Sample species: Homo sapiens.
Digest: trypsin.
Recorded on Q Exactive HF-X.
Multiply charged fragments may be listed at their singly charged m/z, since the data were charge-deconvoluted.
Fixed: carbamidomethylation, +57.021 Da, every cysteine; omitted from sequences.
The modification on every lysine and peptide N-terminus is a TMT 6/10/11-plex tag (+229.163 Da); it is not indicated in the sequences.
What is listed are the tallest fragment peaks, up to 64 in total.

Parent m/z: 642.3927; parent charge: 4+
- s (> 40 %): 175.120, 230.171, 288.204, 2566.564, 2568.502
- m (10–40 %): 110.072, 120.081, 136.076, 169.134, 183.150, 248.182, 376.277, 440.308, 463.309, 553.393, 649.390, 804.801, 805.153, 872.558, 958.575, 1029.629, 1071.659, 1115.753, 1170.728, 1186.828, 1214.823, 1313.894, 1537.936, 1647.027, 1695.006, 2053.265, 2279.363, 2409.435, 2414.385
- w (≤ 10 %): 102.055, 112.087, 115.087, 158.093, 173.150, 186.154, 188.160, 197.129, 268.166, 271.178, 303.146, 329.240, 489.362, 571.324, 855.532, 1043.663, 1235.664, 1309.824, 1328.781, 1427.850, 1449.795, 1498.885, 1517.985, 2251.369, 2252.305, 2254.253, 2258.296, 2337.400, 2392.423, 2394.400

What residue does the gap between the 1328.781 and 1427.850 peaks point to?
Delta = 99.069; match: valine (V) (residue mass 99.068).

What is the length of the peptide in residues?
A total of 19 residues.

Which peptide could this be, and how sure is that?
PILYRPVAVALDTKGPEIR
Certainty: confident

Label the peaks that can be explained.
102.06 immonium E
112.09 immonium R-NH3
136.08 immonium Y
158.09 y1-NH3
175.12 y1
230.17 whole tag
268.17 internal PVA
271.18 y2-NH3
288.20 y2
440.31 b2
553.39 b3
571.32 y5
855.53 b5-NH3
872.56 b5
1029.63 y7
1309.82 b10
1328.78 y10
1427.85 y11
1498.89 y12
1537.94 b12
1695.01 y14
2053.27 b15
2251.37 a17
2279.36 b17
2566.56 prec